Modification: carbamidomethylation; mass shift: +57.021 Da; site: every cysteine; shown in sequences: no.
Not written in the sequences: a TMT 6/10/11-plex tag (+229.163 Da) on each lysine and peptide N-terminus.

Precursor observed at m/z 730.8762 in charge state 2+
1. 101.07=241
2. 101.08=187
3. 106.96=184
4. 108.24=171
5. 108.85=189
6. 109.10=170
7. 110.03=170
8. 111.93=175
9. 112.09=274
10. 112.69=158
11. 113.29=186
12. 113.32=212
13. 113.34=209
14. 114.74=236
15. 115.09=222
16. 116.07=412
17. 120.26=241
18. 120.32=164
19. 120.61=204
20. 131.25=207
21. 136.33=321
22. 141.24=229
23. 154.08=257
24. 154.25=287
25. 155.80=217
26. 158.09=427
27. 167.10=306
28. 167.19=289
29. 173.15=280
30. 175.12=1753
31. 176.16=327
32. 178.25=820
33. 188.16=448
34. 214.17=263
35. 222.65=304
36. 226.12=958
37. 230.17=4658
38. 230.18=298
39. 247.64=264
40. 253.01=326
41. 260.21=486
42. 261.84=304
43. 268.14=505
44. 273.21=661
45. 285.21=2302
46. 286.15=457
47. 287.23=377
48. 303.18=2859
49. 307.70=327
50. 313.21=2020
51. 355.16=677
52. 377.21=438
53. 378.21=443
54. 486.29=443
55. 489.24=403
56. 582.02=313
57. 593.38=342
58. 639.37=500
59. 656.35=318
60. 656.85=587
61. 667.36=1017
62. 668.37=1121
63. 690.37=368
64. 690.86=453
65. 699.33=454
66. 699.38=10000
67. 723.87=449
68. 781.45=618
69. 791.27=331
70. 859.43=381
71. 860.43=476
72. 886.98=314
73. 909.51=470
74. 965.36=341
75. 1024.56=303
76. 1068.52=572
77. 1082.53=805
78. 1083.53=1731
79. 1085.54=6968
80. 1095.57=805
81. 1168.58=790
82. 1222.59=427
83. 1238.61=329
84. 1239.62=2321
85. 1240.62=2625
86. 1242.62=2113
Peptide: M(ox)PQELQGEQR (fairly confident, 90%)
Modifications: oxidation on M1
Formula: C57[13C]4H102N17[15N]O21S
Precursor mass error: +5.9 ppm
Bonds covered: 5 of 9
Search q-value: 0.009
Order not fixed by the main ion series: P2-Q3, E4-Q6, G7-E8
What each peak is: 101.07: Imm-Q; 112.09: Imm-R-NH3; 158.09: y1-NH3; 175.12: y1; 230.17: tag ion; 286.15: y2-NH3; 303.18: y2; 377.21: b1; 489.24: y4; 667.36: b4-CH4SO; 859.43: y7

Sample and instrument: Origin (species): Desulfitobacterium hafniense DCB-2. Digestion was done with trypsin. Note that the data were acquired on Orbitrap Fusion Lumos with HCD fragmentation.